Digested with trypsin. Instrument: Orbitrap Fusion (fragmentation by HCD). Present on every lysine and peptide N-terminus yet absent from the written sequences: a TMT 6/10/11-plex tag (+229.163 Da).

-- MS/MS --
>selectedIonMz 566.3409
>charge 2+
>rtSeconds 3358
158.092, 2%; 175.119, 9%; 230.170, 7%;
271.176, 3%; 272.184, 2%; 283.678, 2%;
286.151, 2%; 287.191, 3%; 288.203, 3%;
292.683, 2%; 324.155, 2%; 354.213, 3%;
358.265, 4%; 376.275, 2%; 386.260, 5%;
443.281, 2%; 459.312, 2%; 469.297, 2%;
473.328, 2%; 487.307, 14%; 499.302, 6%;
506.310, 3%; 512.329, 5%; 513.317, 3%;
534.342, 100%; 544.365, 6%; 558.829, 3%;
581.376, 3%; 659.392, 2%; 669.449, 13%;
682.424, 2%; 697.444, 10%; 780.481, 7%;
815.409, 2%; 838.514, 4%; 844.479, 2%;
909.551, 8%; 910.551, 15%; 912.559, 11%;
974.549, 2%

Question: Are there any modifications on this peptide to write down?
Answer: Reportable modification: yes; oxidation on M6.

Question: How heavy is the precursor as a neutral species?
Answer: 1130.667 Da, i.e. (m/z − 1.00728) × 2.

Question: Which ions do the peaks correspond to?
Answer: 175.119: y1+, 288.203: y2+, 287.191: b1+, 386.260: b2+, 487.307: b3+, 697.444: b5+, 844.479: b6+, 158.092: y1-NH3+, 271.176: y2-NH3+, 581.376: y5-CH4SO+, 682.424: y6-CH4SO+, 469.297: b3-H2O+, 780.481: b6-CH4SO+, 358.265: a2+, 459.312: a3+, 669.449: a5+, 534.342: prec-CH4SO++, 230.170: intact tag

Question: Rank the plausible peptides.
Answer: GVTPIM[+15.9949]LR
Reliability: 99%

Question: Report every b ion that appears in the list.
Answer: b1, b2, b3, b5 and b6.

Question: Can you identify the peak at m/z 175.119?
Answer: The ion at m/z 175.119 is y1+, corresponding to the last residue (R), charge 1+.

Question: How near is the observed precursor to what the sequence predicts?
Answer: By calculation the m/z is 566.3415, which means an error of -1.1 ppm.